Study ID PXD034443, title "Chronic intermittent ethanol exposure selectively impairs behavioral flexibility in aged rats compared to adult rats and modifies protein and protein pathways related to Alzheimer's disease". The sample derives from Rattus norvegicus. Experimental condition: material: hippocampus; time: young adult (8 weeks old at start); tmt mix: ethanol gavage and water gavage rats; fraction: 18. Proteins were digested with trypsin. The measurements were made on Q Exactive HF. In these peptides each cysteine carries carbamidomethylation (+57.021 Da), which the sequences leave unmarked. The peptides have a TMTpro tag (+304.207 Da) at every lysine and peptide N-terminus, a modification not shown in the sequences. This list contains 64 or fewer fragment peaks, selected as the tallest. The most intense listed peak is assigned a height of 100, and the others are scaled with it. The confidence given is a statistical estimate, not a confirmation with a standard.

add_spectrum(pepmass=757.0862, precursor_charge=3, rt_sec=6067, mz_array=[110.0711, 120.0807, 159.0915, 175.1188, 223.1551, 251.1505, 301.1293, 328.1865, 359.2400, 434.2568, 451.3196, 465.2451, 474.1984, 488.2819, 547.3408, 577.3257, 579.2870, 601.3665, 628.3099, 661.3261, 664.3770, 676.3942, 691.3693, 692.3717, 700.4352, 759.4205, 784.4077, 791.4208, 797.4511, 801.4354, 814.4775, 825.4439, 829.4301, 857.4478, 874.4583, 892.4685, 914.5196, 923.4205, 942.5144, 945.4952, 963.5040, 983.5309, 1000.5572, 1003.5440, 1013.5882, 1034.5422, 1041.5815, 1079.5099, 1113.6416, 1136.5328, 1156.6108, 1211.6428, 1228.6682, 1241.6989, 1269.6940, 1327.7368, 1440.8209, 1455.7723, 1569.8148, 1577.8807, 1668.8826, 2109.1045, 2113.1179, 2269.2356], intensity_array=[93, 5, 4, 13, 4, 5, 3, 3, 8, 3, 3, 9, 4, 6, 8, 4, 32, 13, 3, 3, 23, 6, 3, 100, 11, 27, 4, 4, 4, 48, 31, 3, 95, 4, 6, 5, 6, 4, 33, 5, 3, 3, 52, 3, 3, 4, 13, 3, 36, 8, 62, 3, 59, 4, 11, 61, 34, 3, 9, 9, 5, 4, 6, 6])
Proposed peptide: CNLHLVDIWNVIEALR, probability 99%
Modifications: only the fixed ones; Elemental formula: C96[13C]7H166N26[15N]2O27S; Calculated monoisotopic mass: 2268.2373 Da; Matched intensity: 87%; Backbone bonds with an ion: 14 of 15; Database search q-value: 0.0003; Precursor neutral mass: 2268.237 Da
Peak assignments: 110.0711 [Imm-H], 159.0915 [Imm-W], 175.1188 [y1], 223.1551 [int(LH-28)], 251.1505 [int(LH)], 301.1293 [int(WN)], 328.1865 [int(LVD)], 359.2400 [y3], 465.2451 [b1], 488.2819 [y4], 579.2870 [b2], 601.3665 [y5], 664.3770 [y11^2+], 692.3717 [b3], 700.4352 [y6], 797.4511 [y7-17], 801.4354 [a4], 814.4775 [y7], 829.4301 [b4], 914.5196 [a5], 942.5144 [b5], 983.5309 [y8-17], 1000.5572 [y8], 1013.5882 [a6], 1041.5815 [b6], 1113.6416 [y9], 1156.6108 [b7], 1211.6428 [y10-17], 1228.6682 [y10], 1241.6989 [a8], 1269.6940 [b8], 1327.7368 [y11], 1440.8209 [y12], 1455.7723 [b9], 1569.8148 [b10], 1577.8807 [y13], 1668.8826 [b11], 2269.2356 [prec]